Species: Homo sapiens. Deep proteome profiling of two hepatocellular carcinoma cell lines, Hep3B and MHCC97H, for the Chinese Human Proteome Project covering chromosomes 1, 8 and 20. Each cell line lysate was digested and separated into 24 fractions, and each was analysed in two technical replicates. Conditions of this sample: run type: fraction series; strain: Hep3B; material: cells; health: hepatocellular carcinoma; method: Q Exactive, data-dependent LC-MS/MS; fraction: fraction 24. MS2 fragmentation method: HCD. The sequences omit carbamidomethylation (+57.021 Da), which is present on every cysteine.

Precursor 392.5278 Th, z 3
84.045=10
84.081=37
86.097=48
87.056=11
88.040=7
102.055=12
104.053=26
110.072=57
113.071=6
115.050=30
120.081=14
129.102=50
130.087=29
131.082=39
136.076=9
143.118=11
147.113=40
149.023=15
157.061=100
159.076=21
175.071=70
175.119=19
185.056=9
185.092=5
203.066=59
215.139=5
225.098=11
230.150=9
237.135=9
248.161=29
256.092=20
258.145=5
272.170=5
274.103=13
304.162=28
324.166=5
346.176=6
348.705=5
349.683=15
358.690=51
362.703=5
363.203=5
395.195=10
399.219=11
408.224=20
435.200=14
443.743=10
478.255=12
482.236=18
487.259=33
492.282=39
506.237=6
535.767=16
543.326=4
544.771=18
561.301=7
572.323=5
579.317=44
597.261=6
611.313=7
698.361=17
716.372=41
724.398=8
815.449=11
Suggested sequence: SDSAVHSPFTK [99%]
Precursor error: -0.2 ppm | Cleavages seen: 9 of 10 | Order taken from the database: P8-F9
Ion assignments:
* 84.081 = imm K-NH3
* 88.040 = imm D
* 110.072 = imm H
* 120.081 = imm F
* 129.102 = y1-H2O
* 130.087 = y1-NH3
* 131.082 = internal SA-CO
* 147.113 = y1
* 159.076 = internal SA
* 175.071 = a2
* 185.056 = b2-H2O
* 185.092 = internal SP
* 203.066 = b2
* 225.098 = internal HS
* 230.150 = y2-H2O
* 237.135 = internal VH
* 248.161 = y2
* 256.092 = internal DSA-H2O
* 258.145 = internal SAV
* 274.103 = internal DSA
* 324.166 = internal VHS
* 346.176 = internal PFT
* 349.683 = y6-H2O 2+
* 358.690 = y6 2+
* 399.219 = y7-H2O 2+
* 408.224 = y7 2+
* 443.743 = y8 2+
* 478.255 = y9-H2O 2+
* 487.259 = y9 2+
* 492.282 = y4
* 535.767 = y10-H2O 2+
* 544.771 = y10 2+
* 561.301 = y5-H2O
* 579.317 = y5
* 597.261 = b6
* 698.361 = y6-H2O
* 716.372 = y6